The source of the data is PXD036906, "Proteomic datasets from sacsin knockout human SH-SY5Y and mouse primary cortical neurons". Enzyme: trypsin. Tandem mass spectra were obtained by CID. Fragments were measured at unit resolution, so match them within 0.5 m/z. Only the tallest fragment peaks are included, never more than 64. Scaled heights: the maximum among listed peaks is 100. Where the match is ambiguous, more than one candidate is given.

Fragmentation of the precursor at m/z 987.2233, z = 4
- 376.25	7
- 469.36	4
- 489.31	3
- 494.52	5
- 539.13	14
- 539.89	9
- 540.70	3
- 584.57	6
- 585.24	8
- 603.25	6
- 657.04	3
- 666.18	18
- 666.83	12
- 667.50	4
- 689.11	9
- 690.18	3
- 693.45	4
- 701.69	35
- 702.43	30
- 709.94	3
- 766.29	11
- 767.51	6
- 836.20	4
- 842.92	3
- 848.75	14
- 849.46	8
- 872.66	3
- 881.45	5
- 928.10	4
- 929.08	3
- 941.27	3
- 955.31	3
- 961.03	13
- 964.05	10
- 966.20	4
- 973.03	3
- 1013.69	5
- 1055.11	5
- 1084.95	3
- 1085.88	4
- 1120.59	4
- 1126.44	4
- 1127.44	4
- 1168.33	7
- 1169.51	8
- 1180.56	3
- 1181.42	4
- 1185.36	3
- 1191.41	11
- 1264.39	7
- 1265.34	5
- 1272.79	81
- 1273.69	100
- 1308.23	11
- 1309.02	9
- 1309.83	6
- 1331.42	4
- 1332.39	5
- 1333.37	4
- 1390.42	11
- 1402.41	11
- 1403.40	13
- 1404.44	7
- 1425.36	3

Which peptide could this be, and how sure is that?
- (tmt)-SSWVM(ox)TC(cam)AYAPSGNYVAC(cam)GGLDNIC(cam)SIYNLK(tmt) (confidence 99%)

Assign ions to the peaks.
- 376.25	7 [unassigned]
- 469.36	4 [unassigned]
- 489.31	3 [y2]
- 494.52	5 [unassigned]
- 539.13	14 [unassigned]
- 539.89	9 [unassigned]
- 540.70	3 [unassigned]
- 584.57	6 [unassigned]
- 585.24	8 [unassigned]
- 603.25	6 [y3]
- 657.04	3 [unassigned]
- 666.18	18 [b9++]
- 666.83	12 [unassigned]
- 667.50	4 [unassigned]
- 689.11	9 [b4]
- 690.18	3 [b4 iso1]
- 693.45	4 [unassigned]
- 701.69	35 [b10++]
- 702.43	30 [unassigned]
- 709.94	3 [unassigned]
- 766.29	11 [y4]
- 767.51	6 [unassigned]
- 836.20	4 [b5]
- 842.92	3 [unassigned]
- 848.75	14 [y13++]
- 849.46	8 [unassigned]
- 872.66	3 [unassigned]
- 881.45	5 [unassigned]
- 928.10	4 [unassigned]
- 929.08	3 [unassigned]
- 941.27	3 [unassigned]
- 955.31	3 [unassigned]
- 961.03	13 [b15++]
- 964.05	10 [y15++]
- 966.20	4 [unassigned]
- 973.03	3 [unassigned]
- 1013.69	5 [unassigned]
- 1055.11	5 [unassigned]
- 1084.95	3 [unassigned]
- 1085.88	4 [unassigned]
- 1120.59	4 [unassigned]
- 1126.44	4 [y7]
- 1127.44	4 [unassigned]
- 1168.33	7 [b8]
- 1169.51	8 [unassigned]
- 1180.56	3 [y19++]
- 1181.42	4 [unassigned]
- 1185.36	3 [unassigned]
- 1191.41	11 [unassigned]
- 1264.39	7 [unassigned]
- 1265.34	5 [unassigned]
- 1272.79	81 [y21++]
- 1273.69	100 [unassigned]
- 1308.23	11 [y22++]
- 1309.02	9 [unassigned]
- 1309.83	6 [unassigned]
- 1331.42	4 [b9]
- 1332.39	5 [unassigned]
- 1333.37	4 [unassigned]
- 1390.42	11 [unassigned]
- 1402.41	11 [b10]
- 1403.40	13 [unassigned]
- 1404.44	7 [unassigned]
- 1425.36	3 [unassigned]

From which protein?
Guanine nucleotide-binding protein subunit beta-4 (Gnb4, P29387), residues 97 to 127 (shared; other genes: 1).